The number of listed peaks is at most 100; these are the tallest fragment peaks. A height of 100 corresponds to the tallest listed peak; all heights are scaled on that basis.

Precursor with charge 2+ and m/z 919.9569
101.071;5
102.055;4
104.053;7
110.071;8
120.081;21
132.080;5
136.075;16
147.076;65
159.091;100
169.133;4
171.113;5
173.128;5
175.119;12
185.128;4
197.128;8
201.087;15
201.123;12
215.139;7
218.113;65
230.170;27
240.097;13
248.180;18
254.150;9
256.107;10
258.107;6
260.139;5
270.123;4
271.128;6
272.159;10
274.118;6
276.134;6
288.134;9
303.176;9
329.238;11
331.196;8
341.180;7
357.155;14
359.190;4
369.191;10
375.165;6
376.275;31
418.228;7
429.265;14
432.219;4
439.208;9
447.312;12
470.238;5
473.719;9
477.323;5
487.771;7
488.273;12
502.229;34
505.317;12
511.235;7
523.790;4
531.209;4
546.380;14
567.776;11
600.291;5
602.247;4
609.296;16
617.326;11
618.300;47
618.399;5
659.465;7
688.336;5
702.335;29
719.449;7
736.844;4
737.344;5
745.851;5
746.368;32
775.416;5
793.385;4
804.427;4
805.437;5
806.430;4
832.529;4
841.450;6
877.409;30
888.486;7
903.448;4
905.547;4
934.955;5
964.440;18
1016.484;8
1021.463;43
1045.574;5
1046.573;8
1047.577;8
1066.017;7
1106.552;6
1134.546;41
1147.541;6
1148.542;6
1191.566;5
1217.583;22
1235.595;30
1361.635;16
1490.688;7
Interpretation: (tmt)-VC(cam)GAEMSGLTWSLAQ
Reliability: confident
Modified residues: a TMT 6/10/11-plex tag on the N-terminus and carbamidomethylation on C2
Elemental formula: C76[13C]4H128N19[15N]O25S2
Mass error: +4.7 ppm
Cleavages seen: 12 of 14
Termini: one end was not made by the enzyme
Residues the ladder does not order: C2-A4
Fragment matches:
159.09: imm. W
218.11: y2+
147.08: y1+
1021.46: b8+
1134.55: b9+
746.37: b5+
1235.60: b10+
877.41: b6+
230.17: whole tag
1217.58: b10-H2O+
964.44: b7+
201.09: y2-NH3+
357.16: int TWS-H2O
240.10: int GAE-H2O
201.12: int SL
329.24: b1+
617.33: b4+
272.16: int GLT
256.11: int WS-H2O
254.15: int GLT-H2O
288.13: int TW
197.13: int LT-H2O
331.20: y3+
104.05: imm. M
215.14: int LT
418.23: y4+
1490.69: b12-H2O+
1106.55: a9+
258.11: int GAE
375.17: int TWS
274.12: int WS
101.07: imm. Q
171.11: int GL
260.14: int TW-CO
173.13: int SL-CO
102.06: imm. E
359.19: int SGLT
185.13: int LA
270.12: int TW-H2O

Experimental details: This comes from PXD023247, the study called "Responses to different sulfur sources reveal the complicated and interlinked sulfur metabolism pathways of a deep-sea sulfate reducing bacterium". The sample was obtained from Oceanidesulfovibrio marinus. Sample conditions: run type: fraction series; strain: CS1; material: cells. Digestion was done with trypsin. Instrument: Q Exactive Plus, HCD.